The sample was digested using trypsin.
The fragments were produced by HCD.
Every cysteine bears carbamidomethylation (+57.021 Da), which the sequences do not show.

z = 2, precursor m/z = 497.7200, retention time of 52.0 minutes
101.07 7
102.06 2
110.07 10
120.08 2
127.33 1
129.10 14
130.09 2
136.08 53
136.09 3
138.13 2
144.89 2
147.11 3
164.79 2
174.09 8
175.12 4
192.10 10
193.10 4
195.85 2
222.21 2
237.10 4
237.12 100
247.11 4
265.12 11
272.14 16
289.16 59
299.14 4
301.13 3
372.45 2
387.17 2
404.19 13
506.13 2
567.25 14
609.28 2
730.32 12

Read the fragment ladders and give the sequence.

Precursor m/z 497.7200, charge 2+, neutral mass 993.425 Da.

y series, C-terminal residue first, counted from water plus a proton (19.018):
y1 175.12: +156.10 = R
y2 289.16: +114.04 = N
y3 404.19: +115.03 = maybe D
y4 567.25: +163.06 = Y
y5 730.32: +163.07 = Y
Step from the last y ion to MH+: 264.11 = possibly T + Y (order not shown)

Combined: <264.11>YY<115.03>NR. These steps give only the mass of each gap.

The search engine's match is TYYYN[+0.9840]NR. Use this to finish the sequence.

- TY: calculated 264.111, observed 264.11
- N[+0.9840]: calculated 115.027, observed 115.03
Peptide mass: 993.419 Da (calculated).

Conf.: 99%
Peak identities:
237.12,a2
289.16,y2
136.08,imm(Y)
272.14,y2-NH3
567.25,y4
404.19,y3
730.32,y5
265.12,b2
175.12,y1
247.11,b2-H2O
387.17,y3-NH3